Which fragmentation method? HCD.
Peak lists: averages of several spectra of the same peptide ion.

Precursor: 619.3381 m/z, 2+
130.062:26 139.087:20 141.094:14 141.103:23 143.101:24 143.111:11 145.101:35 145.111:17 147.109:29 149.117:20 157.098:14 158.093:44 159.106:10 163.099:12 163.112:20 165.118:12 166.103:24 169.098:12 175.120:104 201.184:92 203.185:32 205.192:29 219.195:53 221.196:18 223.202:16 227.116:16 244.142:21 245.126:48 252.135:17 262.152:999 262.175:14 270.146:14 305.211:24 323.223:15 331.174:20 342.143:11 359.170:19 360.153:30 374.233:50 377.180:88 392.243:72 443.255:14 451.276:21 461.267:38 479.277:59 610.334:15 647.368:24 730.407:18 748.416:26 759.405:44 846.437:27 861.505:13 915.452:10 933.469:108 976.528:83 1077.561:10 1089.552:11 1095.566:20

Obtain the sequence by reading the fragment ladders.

Precursor neutral mass is 1236.662 Da (m/z 619.3381, charge state 2+).

y series | from C-terminus | start H2O + H+ (19.018):
y1 175.120: +156.102 = R
y2 262.152: +87.032 = S
y3 377.180: +115.028 = maybe D
y(n) 759.405: +382.225 = a gap, left open
y(n) 846.437: +87.032 = S
What remains between the final y ion and the whole peptide (MH+)? 391.23 = S with the terminal +304.21

b series, read from the N-terminus, starting from a proton (1.007):
b1 392.243: +391.236 = S with the terminal +304.21
b2 479.277: +87.034 = S
b4 647.368: +168.091 = a gap that may be A + P (this step gives no order)
b5 748.416: +101.048 = T
b6 861.505: +113.089 = L/I
b7 976.528: +115.023 = maybe D
Subtract the last b ion from the whole peptide (MH+, less water): 243.13 = a gap that may be R + S (this step gives no order)

So far the sequence reads [iTRAQ8plex]-SS[168.091 Da]TL[115.023 Da]SR, with masses in place of the unread parts. L is written for L/I.

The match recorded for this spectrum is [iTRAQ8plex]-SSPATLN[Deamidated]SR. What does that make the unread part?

Gap 168.091 -> PA (168.090)
Gap 115.023 -> N[Deamidated] (115.027)
Whole peptide: calculated 1236.662 Da, measured 1236.662.

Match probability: 99%
Identified fragments:
| m/z | ion |
|---|---|
| 175.120 | y1 |
| 262.152 | y2 |
| 377.180 | y3 |
| 759.405 | y7 |
| 846.437 | y8 |
| 392.243 | b1 |
| 479.277 | b2 |
| 647.368 | b4 |
| 748.416 | b5 |
| 861.505 | b6 |
| 976.528 | b7 |
| 158.093 | y1-NH3 |
| 244.142 | y2-H2O |
| 245.126 | y2-NH3 |
| 359.170 | y3-H2O |
| 360.153 | y3-NH3 |
| 461.267 | b2-H2O |
| 730.407 | b5-H2O |
| 610.334 | p-H2O 2+ |
| 141.103 | int PA-CO |
| 169.098 | int PA |
| 252.135 | int PAT-H2O |
| 270.146 | int PAT |
| 305.211 | whole tag |